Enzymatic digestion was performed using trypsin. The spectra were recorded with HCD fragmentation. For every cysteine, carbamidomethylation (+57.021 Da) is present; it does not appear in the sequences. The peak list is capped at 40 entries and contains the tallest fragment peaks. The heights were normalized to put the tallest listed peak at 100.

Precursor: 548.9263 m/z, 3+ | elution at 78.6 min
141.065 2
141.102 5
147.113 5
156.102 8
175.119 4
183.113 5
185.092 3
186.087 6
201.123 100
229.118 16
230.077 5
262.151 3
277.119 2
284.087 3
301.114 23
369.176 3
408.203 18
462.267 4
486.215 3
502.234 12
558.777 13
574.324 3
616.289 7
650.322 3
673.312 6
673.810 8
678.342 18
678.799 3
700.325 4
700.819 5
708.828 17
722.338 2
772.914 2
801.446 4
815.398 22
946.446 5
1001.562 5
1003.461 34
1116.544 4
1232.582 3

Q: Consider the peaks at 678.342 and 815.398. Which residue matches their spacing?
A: Gap 137.056: histidine (H), residue mass 137.059.

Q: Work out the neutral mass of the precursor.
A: 1643.757 Da; that is (m/z − 1.00728) times 3.

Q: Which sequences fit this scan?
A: DIANDIGMHESTVSR
Est. probability: 99%

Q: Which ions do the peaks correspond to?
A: 175.12 y1 | 186.09 internal AN | 201.12 a2 | 229.12 b2 | 230.08 internal ND | 262.15 y2 | 301.11 internal AND | 408.20 y7^2 | 462.27 y4 | 502.23 y9^2 | 558.78 y10^2 | 616.29 y11^2 | 673.31 y12^2 | 673.81 y12^2+i | 678.34 y6 | 708.83 y13^2 | 815.40 y7 | 946.45 y8 | 1003.46 y9 | 1116.54 y10